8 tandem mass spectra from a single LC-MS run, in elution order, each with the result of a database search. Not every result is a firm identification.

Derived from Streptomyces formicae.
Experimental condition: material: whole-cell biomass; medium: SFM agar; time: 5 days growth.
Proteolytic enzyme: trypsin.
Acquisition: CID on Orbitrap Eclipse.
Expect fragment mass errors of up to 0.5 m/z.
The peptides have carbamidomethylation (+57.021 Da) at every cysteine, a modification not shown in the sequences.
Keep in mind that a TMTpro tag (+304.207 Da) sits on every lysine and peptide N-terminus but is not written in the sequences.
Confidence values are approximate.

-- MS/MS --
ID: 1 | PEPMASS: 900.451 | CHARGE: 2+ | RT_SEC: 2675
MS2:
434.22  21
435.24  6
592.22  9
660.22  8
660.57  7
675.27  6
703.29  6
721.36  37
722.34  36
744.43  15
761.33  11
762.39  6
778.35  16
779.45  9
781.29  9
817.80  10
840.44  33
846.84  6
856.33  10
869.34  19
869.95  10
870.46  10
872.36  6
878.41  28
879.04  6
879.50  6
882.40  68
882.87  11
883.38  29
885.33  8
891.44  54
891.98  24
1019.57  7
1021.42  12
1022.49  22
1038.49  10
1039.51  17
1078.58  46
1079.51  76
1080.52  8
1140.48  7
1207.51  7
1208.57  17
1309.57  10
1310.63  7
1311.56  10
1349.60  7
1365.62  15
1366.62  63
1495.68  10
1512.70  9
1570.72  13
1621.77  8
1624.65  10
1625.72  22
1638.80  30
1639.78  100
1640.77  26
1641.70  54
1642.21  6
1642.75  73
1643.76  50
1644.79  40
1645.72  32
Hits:
1) EGTEGPYTGNGGSIR selected as M+1 (moderate, 70%)
2) EGTEGPYTGN[Deamidated]GGSIR (very weak, 20%)
3) EGTEGPYTGNGGSLR selected as M+1 (very weak, 5%)
Matched peaks (top candidate): b1 434.22, b1 isotope 435.24, b3 592.22, y7 660.22, b4-H2O 703.29, b4 721.36, y8-NH3 744.43, y8 761.33, y8 isotope 762.39, b5 778.35, b5 isotope 779.45, y10 1021.42, b7 1038.49, y11 1078.58, y12 1207.51, b11-H2O 1349.60, y14 1365.62, b14 1624.65

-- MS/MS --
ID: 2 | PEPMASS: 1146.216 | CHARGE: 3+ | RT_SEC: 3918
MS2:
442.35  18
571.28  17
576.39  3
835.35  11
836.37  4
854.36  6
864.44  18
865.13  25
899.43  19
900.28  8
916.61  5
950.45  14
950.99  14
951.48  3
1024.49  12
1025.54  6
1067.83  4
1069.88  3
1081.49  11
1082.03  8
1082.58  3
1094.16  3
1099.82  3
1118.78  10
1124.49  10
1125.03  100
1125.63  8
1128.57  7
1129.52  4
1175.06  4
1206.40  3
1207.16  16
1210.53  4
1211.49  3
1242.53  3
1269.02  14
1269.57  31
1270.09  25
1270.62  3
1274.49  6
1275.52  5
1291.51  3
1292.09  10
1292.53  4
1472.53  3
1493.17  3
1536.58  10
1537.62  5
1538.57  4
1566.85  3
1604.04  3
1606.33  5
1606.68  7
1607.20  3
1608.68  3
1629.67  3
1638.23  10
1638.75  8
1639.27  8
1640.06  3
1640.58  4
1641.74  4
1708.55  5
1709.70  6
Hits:
1) M[Oxidation]ACTDPYDFDGDGKVDAVCEGGK selected as M+1 (strong, 90%)
Matched peaks: y5 854.36, y11 2+ 864.44, b5 899.43, b5 isotope 900.28, y13 2+ 950.45, y7 1024.49, y7 isotope 1025.54, y15 2+ 1081.49, y18 2+ 1269.57, b8 1274.49, b8 isotope 1275.52, b18 2+ 1292.09, b10 1536.58, b10 isotope 1537.62, b12 1708.55, b12 isotope 1709.70

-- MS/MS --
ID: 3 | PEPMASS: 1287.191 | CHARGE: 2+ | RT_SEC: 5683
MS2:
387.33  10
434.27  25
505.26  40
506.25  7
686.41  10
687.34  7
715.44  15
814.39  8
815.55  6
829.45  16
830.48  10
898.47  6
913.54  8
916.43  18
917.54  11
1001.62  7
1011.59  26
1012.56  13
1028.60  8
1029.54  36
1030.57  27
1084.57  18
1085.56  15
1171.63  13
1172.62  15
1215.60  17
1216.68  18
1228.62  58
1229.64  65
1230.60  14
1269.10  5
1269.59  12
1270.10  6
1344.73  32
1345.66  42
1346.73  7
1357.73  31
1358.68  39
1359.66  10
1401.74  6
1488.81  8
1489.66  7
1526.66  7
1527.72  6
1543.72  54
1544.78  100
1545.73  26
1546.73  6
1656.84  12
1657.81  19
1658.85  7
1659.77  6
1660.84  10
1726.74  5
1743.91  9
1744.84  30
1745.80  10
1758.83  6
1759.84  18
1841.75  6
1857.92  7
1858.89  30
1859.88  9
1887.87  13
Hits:
1) EAPLNSIWEGSGNVQALDVLR selected as M+1 (strong, 95%)
2) EAPLNSIWEGSGN[Deamidated]VQALDVLR (very weak, 5%)
Matched peaks (top candidate): y3 387.33, b1 434.27, b2 505.26, b2 isotope 506.25, y6 686.41, b4 715.44, y7 814.39, b5 829.45, b5 isotope 830.48, b6-H2O 898.47, y8 913.54, b6 916.43, b6 isotope 917.54, a7 1001.62, b7-H2O 1011.59, b7 1029.54, b7 isotope 1030.57, y10 1084.57, y10 isotope 1085.56, y11 1171.63, b8 1215.60, y12 1228.62, b9 1344.73, y13 1357.73, b10 1401.74, b11 1488.81, b11 isotope 1489.66, y14-NH3 1526.66, y14 1543.72, y15 1656.84, b13 1659.77, y16-NH3 1726.74, y16 1743.91, b14 1758.83, y17 1857.92, a15 1858.89

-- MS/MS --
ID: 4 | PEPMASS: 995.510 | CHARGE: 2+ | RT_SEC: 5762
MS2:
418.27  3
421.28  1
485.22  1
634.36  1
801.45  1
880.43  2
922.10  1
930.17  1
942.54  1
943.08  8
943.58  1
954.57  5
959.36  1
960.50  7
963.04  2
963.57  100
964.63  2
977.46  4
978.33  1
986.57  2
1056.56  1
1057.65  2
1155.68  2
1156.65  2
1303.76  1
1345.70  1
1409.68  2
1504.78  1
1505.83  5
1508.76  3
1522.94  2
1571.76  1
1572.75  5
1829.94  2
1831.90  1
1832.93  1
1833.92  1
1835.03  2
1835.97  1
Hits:
1) IYGGTFLVFSDYM[Oxidation]R selected as M+1 (moderate, 75%)
Matched peaks: b1 418.27, y3 485.22, b7 1056.56, b8 1155.68, b11 1504.78

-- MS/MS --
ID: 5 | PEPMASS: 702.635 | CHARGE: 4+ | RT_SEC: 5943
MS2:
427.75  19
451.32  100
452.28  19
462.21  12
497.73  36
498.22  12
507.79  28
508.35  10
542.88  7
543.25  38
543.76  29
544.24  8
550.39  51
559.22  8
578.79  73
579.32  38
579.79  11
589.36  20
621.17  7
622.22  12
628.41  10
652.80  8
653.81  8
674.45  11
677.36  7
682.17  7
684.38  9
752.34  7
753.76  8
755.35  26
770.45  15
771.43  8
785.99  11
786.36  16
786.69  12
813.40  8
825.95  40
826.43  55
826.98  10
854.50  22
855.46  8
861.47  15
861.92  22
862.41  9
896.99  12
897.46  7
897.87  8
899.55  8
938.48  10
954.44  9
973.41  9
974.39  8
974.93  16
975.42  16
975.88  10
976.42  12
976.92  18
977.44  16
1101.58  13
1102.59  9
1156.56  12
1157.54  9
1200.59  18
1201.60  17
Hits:
1) SYAEVCAAPVTVELIEGYVK selected as M+1 (very strong, 99%)
Matched peaks: y1 451.32, y1 isotope 452.28, b7 2+ 543.25, y2 550.39, b8 2+ 578.79, b4 755.35, y4 770.45, y4 isotope 771.43, y12 2+ 825.95, b5 854.50, b5 isotope 855.46, y13 2+ 861.47, y14 2+ 896.99, y5 899.55, b15 2+ 954.44, y15 2+ 976.92, b8 1156.56, b8 isotope 1157.54

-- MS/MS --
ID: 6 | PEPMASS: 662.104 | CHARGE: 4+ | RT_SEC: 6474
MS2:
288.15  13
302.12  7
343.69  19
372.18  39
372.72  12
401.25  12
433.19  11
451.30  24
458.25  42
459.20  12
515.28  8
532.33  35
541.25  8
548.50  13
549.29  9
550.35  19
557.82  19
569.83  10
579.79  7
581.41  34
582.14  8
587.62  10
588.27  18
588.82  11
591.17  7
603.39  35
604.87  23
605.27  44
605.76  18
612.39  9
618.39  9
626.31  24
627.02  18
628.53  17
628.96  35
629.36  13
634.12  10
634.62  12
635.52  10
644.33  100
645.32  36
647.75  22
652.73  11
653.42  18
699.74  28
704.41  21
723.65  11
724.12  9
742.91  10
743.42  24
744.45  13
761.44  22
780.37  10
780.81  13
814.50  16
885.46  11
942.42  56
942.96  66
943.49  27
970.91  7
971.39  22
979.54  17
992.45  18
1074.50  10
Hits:
1) GAVATGPDDDVSDLAAAAVWGLIR selected as M+1 (very strong, 99%)
Matched peaks: y2 288.15, b4 2+ 302.12, y6 2+ 372.18, y3 401.25, b2 433.19, y4 458.25, y4 isotope 459.20, b3-NH3 515.28, b3 532.33, b4 603.39, y12 2+ 628.53, y5 644.33, y5 isotope 645.32, b5 704.41, y6 743.42, y6 isotope 744.45, b6 761.44, y7 814.50, y8 885.46, y18 2+ 942.96, y19 2+ 970.91

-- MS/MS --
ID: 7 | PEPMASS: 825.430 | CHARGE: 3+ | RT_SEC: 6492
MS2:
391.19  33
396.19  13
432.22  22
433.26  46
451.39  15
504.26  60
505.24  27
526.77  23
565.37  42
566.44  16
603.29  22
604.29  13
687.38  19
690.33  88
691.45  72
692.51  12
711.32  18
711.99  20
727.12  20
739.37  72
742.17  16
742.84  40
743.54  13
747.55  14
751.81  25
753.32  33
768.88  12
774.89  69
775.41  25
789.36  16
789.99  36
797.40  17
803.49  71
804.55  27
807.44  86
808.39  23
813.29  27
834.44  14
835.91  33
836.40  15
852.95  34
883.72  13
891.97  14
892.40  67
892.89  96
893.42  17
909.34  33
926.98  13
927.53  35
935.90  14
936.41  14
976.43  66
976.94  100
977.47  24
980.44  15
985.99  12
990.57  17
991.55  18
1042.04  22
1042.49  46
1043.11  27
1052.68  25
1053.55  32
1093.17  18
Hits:
1) FLPDGFASQDTWLSVLTDR selected as M+2 (weak, 50%)
2) FLPDGFASQ[Deamidated]DTWLSVLTDR selected as M+1 (weak, 40%)
Matched peaks (top candidate): y3 391.19, y4 504.26, y4 isotope 505.24, b2 565.37, b2 isotope 566.44, y5 or y10 2+ 603.29, y6 690.33, y12 2+ 711.32, b11 2+ 742.84, y7 803.49, y7 isotope 804.55, b5 834.44, b12 2+ 835.91, b13 2+ 892.40, b16 2+ 1042.04, b7 1052.68

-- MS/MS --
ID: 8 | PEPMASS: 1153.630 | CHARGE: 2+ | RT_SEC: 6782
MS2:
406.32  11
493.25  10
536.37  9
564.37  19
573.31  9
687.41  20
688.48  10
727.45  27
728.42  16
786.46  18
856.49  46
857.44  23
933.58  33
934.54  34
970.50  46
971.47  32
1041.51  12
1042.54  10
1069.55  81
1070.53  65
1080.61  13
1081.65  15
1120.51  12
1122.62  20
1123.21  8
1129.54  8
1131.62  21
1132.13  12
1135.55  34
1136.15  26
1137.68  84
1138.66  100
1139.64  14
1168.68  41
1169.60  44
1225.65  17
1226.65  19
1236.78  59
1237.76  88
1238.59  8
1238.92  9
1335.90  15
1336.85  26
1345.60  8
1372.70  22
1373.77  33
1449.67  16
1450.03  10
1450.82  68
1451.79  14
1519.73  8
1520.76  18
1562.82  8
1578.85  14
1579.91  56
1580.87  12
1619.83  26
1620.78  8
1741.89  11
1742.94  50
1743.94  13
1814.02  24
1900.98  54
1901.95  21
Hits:
1) TSAYEN[Deamidated]VVGFFVNTLALR (weak, 60%)
2) TSAYENVVGFFVNTLALR selected as M+1 (very weak, 30%)
Matched peaks (top candidate): b1 406.32, b2 493.25, a3 536.37, b3 564.37, y5 573.31, y6 687.41, y6 isotope 688.48, b4 727.45, b4 isotope 728.42, y7 786.46, b5 856.49, b5 isotope 857.44, y8 933.58, y9 1080.61, y10 1137.68, b8 1169.60, b9 1226.65, y11 1236.78, y12 1335.90, a10 1345.60, b10 1373.77, y13 1450.82, y13 isotope 1451.79, b11 1520.76, y14-NH3 1562.82, y14 1579.91, y14 isotope 1580.87, b12 1619.83, b12 isotope 1620.78, y15 1742.94, y15 isotope 1743.94, y16 1814.02, y17 1900.98, y17 isotope 1901.95